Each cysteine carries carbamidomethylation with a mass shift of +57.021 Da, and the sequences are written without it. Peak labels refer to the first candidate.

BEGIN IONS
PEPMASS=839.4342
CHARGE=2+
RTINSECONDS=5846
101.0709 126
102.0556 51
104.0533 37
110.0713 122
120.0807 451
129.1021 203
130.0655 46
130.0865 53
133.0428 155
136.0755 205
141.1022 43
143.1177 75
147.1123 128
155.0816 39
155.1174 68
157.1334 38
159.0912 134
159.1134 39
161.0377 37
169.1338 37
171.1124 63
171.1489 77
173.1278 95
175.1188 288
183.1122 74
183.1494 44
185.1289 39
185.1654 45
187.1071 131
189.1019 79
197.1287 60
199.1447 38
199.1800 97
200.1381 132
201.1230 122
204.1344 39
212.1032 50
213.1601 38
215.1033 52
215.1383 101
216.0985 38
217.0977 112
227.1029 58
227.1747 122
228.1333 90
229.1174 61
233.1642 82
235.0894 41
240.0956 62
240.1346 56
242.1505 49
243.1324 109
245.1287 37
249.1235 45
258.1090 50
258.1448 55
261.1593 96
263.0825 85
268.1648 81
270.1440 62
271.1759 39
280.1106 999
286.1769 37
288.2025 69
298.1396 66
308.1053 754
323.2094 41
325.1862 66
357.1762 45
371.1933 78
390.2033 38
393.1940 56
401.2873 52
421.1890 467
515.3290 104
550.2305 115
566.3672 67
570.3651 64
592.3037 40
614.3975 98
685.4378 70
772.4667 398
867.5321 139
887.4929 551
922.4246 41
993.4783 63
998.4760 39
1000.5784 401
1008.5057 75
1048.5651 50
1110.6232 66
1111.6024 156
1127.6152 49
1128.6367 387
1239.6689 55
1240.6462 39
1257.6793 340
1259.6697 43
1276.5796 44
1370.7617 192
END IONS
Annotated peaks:
immonium Q	101.0709
immonium E	102.0556
immonium F	120.0807
a1	133.0428
int(AV-CO)	143.1177
int(AV)	171.1124
y1	175.1188
int(II-CO)	199.1800
int(NI-CO)	200.1381
int(ID-CO)	201.1230
int(LE-CO)	215.1383
int(II)	227.1747
int(NI)	228.1333
int(ID)	229.1174
int(FL-CO)	233.1642
int(EQ-H2O)	240.0956
int(SAV-H2O)	240.1346
int(QI)	242.1505
int(LE)	243.1324
int(EQ)	258.1090
int(SAV)	258.1448
int(FL)	261.1593
y2-NH3	271.1759
a2	280.1106
y2	288.2025
b2	308.1053
int(QID)	357.1762
int(LEQ)	371.1933
int(FLE)	390.2033
a3	393.1940
y3	401.2873
b3	421.1890
y4	515.3290
b4	550.2305
y5	614.3975
y6	685.4378
y7	772.4667
y8	887.4929
y9	1000.5784
y10-H2O	1110.6232
y10-NH3	1111.6024
y10	1128.6367
y11-H2O	1239.6689
y11-NH3	1240.6462
y11	1257.6793
y12	1370.7617
Proposed peptides: {"CFLEQIDSAVNIIR": "very strong"}
Elemental formula: C73H120N20O23S; Matched intensity: 69%; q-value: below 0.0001; Source protein: 2'-5'-oligoadenylate synthase 2 (OAS2, P29728); Organism: Homo sapiens; Measured neutral mass: 1676.854 Da; Order taken from the database: C1-F2

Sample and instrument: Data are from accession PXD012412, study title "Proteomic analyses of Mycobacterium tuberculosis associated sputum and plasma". The study covers Mycobacterium tuberculosis and Homo sapiens. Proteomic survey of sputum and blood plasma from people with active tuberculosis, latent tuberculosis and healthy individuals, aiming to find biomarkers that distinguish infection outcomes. Recorded for this sample: extract: FASP tryptic digest. Digestion enzyme: trypsin. Fragmentation was carried out by HCD, with Q Exactive as the instrument.